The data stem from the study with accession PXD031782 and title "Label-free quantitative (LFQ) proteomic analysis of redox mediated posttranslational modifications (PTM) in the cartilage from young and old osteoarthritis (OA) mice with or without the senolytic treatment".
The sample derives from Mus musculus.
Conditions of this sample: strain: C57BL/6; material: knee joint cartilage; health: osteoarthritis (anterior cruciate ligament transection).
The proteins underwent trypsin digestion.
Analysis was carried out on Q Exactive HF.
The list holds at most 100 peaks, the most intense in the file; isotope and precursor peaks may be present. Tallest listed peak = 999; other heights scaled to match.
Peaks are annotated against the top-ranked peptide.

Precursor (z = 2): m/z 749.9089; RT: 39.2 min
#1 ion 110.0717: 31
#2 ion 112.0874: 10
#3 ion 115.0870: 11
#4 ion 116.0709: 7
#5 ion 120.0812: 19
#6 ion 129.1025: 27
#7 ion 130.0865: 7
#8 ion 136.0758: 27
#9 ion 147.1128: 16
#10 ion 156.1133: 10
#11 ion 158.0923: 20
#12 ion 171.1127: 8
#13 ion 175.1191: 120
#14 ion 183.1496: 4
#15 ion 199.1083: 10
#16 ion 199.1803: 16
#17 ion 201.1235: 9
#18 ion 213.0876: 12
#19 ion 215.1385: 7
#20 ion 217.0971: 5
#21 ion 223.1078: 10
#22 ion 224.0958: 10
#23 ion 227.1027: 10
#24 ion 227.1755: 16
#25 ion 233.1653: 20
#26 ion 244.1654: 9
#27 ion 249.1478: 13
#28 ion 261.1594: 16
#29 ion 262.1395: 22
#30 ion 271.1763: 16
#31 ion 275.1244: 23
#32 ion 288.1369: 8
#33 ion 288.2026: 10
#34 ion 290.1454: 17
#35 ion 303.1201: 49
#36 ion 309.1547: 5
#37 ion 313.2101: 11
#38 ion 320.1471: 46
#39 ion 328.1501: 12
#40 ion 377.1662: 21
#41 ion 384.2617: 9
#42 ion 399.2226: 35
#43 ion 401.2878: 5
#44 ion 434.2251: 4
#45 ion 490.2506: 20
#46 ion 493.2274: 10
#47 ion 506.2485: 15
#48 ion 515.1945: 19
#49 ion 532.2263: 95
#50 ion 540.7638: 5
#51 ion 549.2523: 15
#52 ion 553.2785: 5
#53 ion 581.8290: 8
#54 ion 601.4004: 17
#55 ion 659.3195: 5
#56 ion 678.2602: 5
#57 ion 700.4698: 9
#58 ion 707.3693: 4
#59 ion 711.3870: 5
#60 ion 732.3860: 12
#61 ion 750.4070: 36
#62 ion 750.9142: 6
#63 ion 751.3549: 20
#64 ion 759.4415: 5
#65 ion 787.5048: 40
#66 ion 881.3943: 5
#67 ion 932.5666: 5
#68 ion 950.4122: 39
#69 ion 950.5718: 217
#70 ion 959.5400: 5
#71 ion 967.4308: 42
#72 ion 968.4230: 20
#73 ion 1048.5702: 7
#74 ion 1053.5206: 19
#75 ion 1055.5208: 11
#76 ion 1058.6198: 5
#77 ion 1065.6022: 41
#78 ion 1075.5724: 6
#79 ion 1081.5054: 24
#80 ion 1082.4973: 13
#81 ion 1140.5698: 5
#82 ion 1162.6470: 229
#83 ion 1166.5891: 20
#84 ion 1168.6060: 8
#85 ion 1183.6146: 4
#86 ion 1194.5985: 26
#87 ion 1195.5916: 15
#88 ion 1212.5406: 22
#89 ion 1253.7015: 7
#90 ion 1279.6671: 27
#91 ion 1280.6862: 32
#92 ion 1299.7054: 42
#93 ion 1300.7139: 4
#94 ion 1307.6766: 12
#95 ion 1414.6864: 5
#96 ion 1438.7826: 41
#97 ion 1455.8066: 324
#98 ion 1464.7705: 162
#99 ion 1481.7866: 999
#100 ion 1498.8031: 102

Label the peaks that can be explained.
y1 (175.12), y2 (288.20), y3 (401.29), y5 (601.40), y6 (700.47), y7 (787.50), y8 (950.57), y9 (1065.60), y10 (1162.65), y10++ (581.83), y11 (1299.71), b3 (434.23), b4 (549.25), b8++ (493.23), y1-NH3 (158.09), y2-NH3 (271.18), y3-NH3 (384.26), y9-NH3 (1048.57), b2-NH3 (320.15), b4-NH3 (532.23), b7-NH3 (881.39), b8-H2O (967.43), b9-NH3 (1081.51), b9-H2O++ (540.76), b10-NH3 (1194.60), b11-NH3 (1307.68), H immonium (110.07), R-NH3 immonium (112.09), Y immonium (136.08), b10-NH3 M+1 (1195.59), y11 M+1 (1300.71)

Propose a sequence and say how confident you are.
(+43.01)-RHPDYSVSLLLR
Est. probability: 0.90

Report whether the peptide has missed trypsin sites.
1 altogether: after R1.

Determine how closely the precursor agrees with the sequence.
Expected m/z 749.9099; deviation -1.3 ppm.

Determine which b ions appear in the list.
b3, b4 and b8.

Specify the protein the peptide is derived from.
Albumin (Alb, P07724), residues 361 to 372.